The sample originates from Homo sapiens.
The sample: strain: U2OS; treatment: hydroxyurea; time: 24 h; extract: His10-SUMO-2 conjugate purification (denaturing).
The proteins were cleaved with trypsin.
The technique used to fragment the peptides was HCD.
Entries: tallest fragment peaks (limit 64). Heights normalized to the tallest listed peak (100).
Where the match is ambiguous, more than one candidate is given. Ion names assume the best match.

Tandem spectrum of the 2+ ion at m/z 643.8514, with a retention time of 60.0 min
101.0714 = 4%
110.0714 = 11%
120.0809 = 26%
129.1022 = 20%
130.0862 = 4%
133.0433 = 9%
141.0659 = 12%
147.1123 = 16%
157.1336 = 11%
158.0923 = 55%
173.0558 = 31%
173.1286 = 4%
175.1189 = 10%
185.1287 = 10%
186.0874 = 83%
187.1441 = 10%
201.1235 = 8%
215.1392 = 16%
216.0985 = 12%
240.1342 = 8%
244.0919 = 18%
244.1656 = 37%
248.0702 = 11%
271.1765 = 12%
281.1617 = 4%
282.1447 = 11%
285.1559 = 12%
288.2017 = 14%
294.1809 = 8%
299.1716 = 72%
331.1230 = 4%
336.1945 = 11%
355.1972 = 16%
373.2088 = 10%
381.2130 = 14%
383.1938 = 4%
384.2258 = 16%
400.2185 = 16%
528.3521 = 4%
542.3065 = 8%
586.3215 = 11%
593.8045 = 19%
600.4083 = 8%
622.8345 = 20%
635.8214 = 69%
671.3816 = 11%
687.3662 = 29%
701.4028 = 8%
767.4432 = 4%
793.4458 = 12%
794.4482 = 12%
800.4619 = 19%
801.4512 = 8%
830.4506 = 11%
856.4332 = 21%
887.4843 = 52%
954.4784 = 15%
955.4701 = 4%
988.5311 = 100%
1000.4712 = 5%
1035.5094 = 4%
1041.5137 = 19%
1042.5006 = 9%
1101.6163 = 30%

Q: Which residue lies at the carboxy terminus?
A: K, that is, lysine.

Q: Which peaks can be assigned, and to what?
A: 147.1123 = y(1); 244.1656 = y(2); 373.2088 = y(3); 586.3215 = y(5); 687.3662 = y(6); 887.4843 = y(8); 988.5311 = y(9); 1101.6163 = y(10); 186.0874 = b(2); 299.1716 = b(3); 400.2185 = b(4); 129.1022 = y(1)-H2O; 130.0862 = y(1)-NH3; 355.1972 = y(3)-H2O; 542.3065 = y(10)-H2O²⁺; 281.1617 = b(3)-H2O; 282.1447 = b(3)-NH3; 383.1938 = b(4)-NH3; 158.0923 = a(2); 271.1765 = a(3); 157.1336 = int AL-CO; 173.1286 = int SI-CO; 185.1287 = int AL; 187.1441 = int LT-CO; 201.1235 = int SI; 215.1392 = int LT; 216.0985 = int TN

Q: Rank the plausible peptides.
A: NALTSITNVEPK
Probability correct: 99%
Runners-up: n/a